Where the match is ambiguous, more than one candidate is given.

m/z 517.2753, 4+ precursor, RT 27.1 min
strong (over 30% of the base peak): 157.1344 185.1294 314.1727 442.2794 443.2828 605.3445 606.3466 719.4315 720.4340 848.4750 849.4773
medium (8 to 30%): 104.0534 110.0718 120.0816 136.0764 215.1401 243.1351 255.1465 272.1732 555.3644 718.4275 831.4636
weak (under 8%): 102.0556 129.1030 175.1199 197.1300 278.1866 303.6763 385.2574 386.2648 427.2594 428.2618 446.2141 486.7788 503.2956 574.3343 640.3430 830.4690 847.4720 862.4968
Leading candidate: MNEGIAHLYTPFHPAVLR - 0.60
Peak assignments: 555.3644 = y5, 110.0718 = H immonium, 104.0534 = M immonium, 136.0764 = Y immonium, 120.0816 = F immonium, 175.1199 = y1, 102.0556 = E immonium, 278.1866 = y5²⁺
Looks chimeric with: ALELYGIPR (2+), giving 185.1294 = b2, 272.1732 = y2, 314.1727 = b3, 385.2574 = y3, 442.2794 = y4, 605.3445 = y5, 718.4275 = y6, 847.4720 = y7

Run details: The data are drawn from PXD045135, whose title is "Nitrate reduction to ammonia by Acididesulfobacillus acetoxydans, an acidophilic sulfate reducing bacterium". Sample origin: Acididesulfobacillus acetoxydans. Recorded for this sample: strain: DSM 29876; material: cells; medium: anoxic basal medium with glycerol and yeast extract; time: mid-exponential phase; treatment: nitrate as electron acceptor (20 mM nitrate). Digested with trypsin. Which instrument and fragmentation? Orbitrap Exploris 480 and HCD.